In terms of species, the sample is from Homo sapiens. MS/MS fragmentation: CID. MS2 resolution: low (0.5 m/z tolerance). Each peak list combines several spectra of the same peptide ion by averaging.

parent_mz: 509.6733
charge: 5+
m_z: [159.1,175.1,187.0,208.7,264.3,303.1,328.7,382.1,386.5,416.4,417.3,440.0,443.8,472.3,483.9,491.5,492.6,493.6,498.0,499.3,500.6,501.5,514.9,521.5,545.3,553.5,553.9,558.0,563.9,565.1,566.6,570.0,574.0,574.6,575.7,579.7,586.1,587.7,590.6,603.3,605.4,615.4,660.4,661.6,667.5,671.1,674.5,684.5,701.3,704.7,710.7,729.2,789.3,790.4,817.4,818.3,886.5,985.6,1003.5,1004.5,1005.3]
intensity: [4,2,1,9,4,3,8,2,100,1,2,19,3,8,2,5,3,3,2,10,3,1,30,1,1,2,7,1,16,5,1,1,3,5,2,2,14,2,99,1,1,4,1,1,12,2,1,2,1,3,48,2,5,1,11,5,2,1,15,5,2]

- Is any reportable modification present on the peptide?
  No, none to report.

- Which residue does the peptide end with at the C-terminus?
  R, arginine.

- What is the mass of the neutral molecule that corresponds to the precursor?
  It comes to 2543.330 Da, via (m/z − 1.00728) × 5.

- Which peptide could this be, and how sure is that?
  SVTSREEVDVRREDLVEEIKR (confidence 99%)

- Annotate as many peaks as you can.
  159.1 [a2]; 208.7 [y3^2+]; 303.1 [y2]; 443.8 [y7^2+]; 472.3 [b12^3+]; 514.9 [y12^3+]; 586.1 [y14^3+]; 667.5 [b17^3+]; 710.7 [b18^3+]; 789.3 [b7]; 790.4 [b7 M+1]; 1003.5 [b9]; 1004.5 [b9 M+1]

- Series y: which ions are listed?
  y2, y3, y7, y12 and y14.

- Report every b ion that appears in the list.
  b7, b9, b12, b17 and b18.

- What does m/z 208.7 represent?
  The ion at m/z 208.7 is y3^2+, corresponding to the last 3 residues (IKR), charge 2+.

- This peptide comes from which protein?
  Histidine--tRNA ligase, cytoplasmic (HARS1, P12081), residues 480 to 500.